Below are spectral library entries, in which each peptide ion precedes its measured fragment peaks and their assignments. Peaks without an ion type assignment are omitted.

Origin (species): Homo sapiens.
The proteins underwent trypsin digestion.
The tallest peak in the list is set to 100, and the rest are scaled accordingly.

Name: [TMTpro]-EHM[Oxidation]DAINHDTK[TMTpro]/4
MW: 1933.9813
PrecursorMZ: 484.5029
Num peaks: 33
110.072 100 imm. H
111.073 3 imm. H M+1
224.114 2 NH-28 internal
252.109 3 NH internal
263.069 2 M[Oxidation]D internal
277.156 2 b2-18^2
305.214 6 whole tag
334.106 2 M[Oxidation]DA internal
367.136 3 NHD internal
406.262 6 a1
434.257 34 b1
451.320 13 y1
543.321 13 a2
552.368 16 y2
571.316 26 b2
649.385 2 y3-18
654.353 3 b3-64
667.394 10 y3
718.351 3 b3
751.370 2 y10^2
769.380 28 b4-64
786.446 1 y4-18
804.454 5 y4
840.417 15 b5-64
876.421 2 a5
904.415 11 b5
918.495 2 y5
953.503 2 b6-64
989.506 2 a6
1017.499 1 b6
1067.544 4 b7-64
1131.543 2 b7
1319.631 1 b9-64
Conf.: very strong, 99%

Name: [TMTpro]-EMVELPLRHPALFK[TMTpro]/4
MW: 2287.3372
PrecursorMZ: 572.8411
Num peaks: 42
102.055 36 imm. E
104.053 16 imm. M
110.072 20 imm. H
112.087 6 imm. R-17
120.081 40 imm. F
141.102 22 PA-28 internal
169.097 34 PA internal
183.149 5 LP-28 internal
211.144 5 LP internal
229.118 4 VE internal
235.119 5 HP internal
282.181 8 PAL internal
305.214 14 whole tag
367.245 21 PLR internal
406.262 7 a1
451.320 72 y1
480.329 4 LPLR internal
504.304 15 PLRH internal
537.303 11 a2
565.297 100 b2
598.388 62 y2
601.357 7 PLRHP internal
636.370 11 a3
664.366 59 b3
672.394 25 PLRHPA internal
711.472 25 y3
765.413 8 a4
782.510 8 y4
793.409 73 b4
879.563 10 y5
906.492 13 b5
1244.735 7 a8
1272.730 50 b8
1285.806 3 y8
1382.871 32 y9
1392.768 5 b9-17
1409.789 37 b9
1495.944 5 y10
1506.840 3 b10
1549.886 5 a11
1577.879 7 b11
1624.986 3 y11
Conf.: very strong, 99%

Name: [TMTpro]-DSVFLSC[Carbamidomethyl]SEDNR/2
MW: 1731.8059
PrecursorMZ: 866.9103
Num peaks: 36
112.087 4 imm. R-17
120.081 5 imm. F
157.108 1 y1-18
158.092 5 y1-17
175.119 17 y1
220.075 2 SC[Carbamidomethyl]-28 internal
248.070 5 SC[Carbamidomethyl] internal
272.135 23 y2-17
289.162 100 y2
305.215 3 whole tag
334.176 2 SVF internal
387.162 4 y3-17
404.189 8 y3
420.242 21 b1
479.279 3 a2
492.141 2 C[Carbamidomethyl]SED internal
507.274 15 b2
533.231 2 y4
578.347 7 a3
588.330 2 b3-18
606.342 19 b3
620.263 6 y5
725.417 4 a4
753.410 23 b4
763.271 2 y6-17
780.294 3 y6
850.297 2 y7-17
935.518 2 b6-18
953.528 4 b6
980.409 6 y8
1127.479 9 y9
1226.547 3 y10
1295.571 3 y11-18
1296.552 3 y11-17
1313.579 34 y11
1444.660 3 b10
Conf.: very strong, 99%